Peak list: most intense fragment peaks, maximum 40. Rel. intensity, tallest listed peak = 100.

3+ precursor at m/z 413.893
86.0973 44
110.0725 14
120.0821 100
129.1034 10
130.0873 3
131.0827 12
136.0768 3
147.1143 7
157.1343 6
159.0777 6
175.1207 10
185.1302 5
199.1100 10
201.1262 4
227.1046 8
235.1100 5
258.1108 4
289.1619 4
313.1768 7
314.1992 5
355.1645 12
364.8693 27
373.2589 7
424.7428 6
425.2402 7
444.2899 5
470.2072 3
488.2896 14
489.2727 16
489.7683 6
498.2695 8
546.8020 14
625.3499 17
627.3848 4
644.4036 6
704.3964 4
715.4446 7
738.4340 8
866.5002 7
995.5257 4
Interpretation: FPEQIHDVVR
Posterior probability: 99%
Modifications: none
Molecular formula: C56H86N16O16
Species: Homo sapiens
Observed mass: 1238.657 Da
Residues whose order the peaks leave open: none
Ions assigned:
86.0973 44 imm. L/I
110.0725 14 imm. H
120.0821 100 imm. F
129.1034 10 ?
130.0873 3 ?
131.0827 12 ?
136.0768 3 ?
147.1143 7 ?
157.1343 6 ?
159.0777 6 ?
175.1207 10 y1
185.1302 5 ?
199.1100 10 internal PE-CO
201.1262 4 ?
227.1046 8 internal PE
235.1100 5 ?
258.1108 4 internal EQ
289.1619 4 ?
313.1768 7 y5^2+
314.1992 5 ?
355.1645 12 internal PEQ
364.8693 27 y9^3+
373.2589 7 y3
424.7428 6 y7-H2O^2+
425.2402 7 y7-NH3^2+
444.2899 5 ?
470.2072 3 ?
488.2896 14 y4
489.2727 16 y8-H2O^2+
489.7683 6 y8-NH3^2+
498.2695 8 y8^2+
546.8020 14 y9^2+
625.3499 17 y5
627.3848 4 ?
644.4036 6 ?
704.3964 4 ?
715.4446 7 ?
738.4340 8 y6
866.5002 7 y7
995.5257 4 y8

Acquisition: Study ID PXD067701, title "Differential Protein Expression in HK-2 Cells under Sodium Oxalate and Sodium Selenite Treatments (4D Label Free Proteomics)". organism=Homo sapiens. The digest was prepared with trypsin. Fragmentation was carried out by HCD, with Q Exactive as the instrument.